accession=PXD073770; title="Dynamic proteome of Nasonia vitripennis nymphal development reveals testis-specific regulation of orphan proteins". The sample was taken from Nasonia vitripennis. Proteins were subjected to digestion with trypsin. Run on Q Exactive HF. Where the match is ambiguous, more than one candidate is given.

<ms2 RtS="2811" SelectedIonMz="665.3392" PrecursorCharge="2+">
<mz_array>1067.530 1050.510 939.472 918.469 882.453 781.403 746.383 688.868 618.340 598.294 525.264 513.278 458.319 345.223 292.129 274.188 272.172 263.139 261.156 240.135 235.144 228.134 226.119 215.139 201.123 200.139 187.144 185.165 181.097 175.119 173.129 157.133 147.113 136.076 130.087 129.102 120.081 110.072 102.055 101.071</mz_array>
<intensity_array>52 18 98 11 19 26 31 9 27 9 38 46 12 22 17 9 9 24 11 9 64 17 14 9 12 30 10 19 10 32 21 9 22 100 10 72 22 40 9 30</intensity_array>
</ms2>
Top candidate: VYQGTYC(cam)IAVR, probability 90%
Chemical formula: C59H92N16O17S; Calculated mass: 1328.6547 Da; Error: +6.9 ppm; Matched intensity: 55%; Bonds covered: 8 of 10; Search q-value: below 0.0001; From protein: 26S proteasome non-ATPase regulatory subunit 6 (100123673, A0A7M7LK01); Taxon: Nasonia vitripennis; Measured neutral mass: 1328.664 Da
Explained peaks: 175.12 [y1], 274.19 [y2], 345.22 [y3], 618.34 [y5], 781.40 [y6], 882.45 [y7], 939.47 [y8], 1067.53 [y9], 263.14 [b2], 1050.51 [y9-NH3], 525.26 [y9-H2O 2+], 235.14 [a2], 292.13 [internal YQ], 101.07 [Q immonium], 136.08 [Y immonium]